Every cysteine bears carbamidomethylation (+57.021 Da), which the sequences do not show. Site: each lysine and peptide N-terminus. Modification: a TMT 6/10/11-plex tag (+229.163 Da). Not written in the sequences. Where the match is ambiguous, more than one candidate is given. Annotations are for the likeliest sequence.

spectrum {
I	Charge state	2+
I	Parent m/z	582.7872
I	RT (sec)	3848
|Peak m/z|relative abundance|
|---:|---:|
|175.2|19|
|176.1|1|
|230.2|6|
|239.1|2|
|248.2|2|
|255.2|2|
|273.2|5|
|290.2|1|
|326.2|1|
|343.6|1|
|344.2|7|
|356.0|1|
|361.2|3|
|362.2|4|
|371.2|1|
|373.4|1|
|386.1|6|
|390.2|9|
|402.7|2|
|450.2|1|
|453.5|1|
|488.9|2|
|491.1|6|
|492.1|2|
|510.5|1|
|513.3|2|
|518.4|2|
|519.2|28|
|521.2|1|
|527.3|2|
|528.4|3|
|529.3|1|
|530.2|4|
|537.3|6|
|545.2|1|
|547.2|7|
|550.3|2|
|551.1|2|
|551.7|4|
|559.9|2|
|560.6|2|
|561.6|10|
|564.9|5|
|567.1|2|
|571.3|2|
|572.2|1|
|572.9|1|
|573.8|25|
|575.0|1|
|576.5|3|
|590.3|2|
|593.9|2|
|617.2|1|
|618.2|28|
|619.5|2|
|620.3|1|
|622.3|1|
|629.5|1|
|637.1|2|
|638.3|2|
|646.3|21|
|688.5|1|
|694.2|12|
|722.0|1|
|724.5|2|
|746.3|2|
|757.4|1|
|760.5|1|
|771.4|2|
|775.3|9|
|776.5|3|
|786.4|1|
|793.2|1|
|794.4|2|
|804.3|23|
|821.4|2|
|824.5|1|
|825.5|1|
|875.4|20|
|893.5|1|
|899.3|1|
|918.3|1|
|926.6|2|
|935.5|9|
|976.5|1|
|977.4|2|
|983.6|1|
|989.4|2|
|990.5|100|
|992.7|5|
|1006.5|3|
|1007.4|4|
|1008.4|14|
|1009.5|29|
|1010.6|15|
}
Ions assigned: 175.2 (y1), 273.2 (y2-NH3), 361.2 (y3), 362.2 (a1), 390.2 (b1), 491.1 (a2), 519.2 (b2), 530.2 (y4-NH3), 547.2 (y4), 573.8 (precursor-H2O++), 618.2 (b3), 646.3 (y5), 775.3 (y6), 804.3 (b4), 875.4 (b5), 990.5 (b6)
Peptide matches:
- CEVWADR: 0.99
Mods: only the fixed ones
Formula: C47[13C]4H78N13[15N]O15S
Precursor mass error: +0.2 ppm
Intensity explained: 57%
Bond coverage: 6 of 6
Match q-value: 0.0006
Source protein: Histidine ammonia-lyase (PAPYR_117, A0ABQ8UWS1)
Position in protein: 974-980
Measured neutral mass: 1163.560 Da
Order not fixed by the main ion series: none

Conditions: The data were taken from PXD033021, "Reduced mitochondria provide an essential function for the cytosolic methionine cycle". Sample source (organism): Paratrimastix pyriformis. Differential centrifugation fractions (9 pellets plus cytosol); SP3 trypsin digestion; TMT10plex labelling; pooled and high-pH reversed-phase fractionated into 8 fractions; nanoLC on 50 cm EASY-Spray column, Orbitrap Fusion SPS-MS3. Recorded for this sample: material: cells; tmt channels: differential centrifugation subcellular fractions (LOPIT). Digestion of the proteins employed trypsin. MS instrument: Orbitrap Fusion | fragmentation: CID. The fragment scans are low resolution (about ±0.5 m/z).